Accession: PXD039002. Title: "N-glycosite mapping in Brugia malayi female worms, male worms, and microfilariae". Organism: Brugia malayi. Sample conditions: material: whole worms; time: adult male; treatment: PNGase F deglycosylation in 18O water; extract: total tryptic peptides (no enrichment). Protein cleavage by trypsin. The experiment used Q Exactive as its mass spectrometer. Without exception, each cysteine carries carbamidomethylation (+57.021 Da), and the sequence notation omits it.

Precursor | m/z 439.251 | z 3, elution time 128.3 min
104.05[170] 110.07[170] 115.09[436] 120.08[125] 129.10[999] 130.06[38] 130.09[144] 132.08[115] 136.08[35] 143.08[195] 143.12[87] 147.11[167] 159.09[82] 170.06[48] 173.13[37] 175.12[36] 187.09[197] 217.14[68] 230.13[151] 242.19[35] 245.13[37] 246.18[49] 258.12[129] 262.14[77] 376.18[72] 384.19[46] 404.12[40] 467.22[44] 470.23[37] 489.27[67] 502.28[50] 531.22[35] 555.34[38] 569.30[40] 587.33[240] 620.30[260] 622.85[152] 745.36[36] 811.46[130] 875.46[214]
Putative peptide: AAGLKPTNAM[Oxidation]VVK
How sure: 0.99
Modifications: oxidation on M10
Explained intensity: 60%
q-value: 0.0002
Measured neutral mass: 1314.731 Da
Interpreted peaks: 104.05 is immonium M | 115.09 is a2 | 129.10 is y1-18 | 130.09 is y1-17 | 143.08 is b2 | 147.11 is y1 | 173.13 is y3^2 | 246.18 is y2 | 384.19 is internal PTNA | 502.28 is y9^2 | 531.22 is internal PTNAM[Oxidation] | 555.34 is y11-64^2 | 587.33 is y11^2 | 622.85 is y12^2 | 811.46 is y8-64 | 875.46 is y8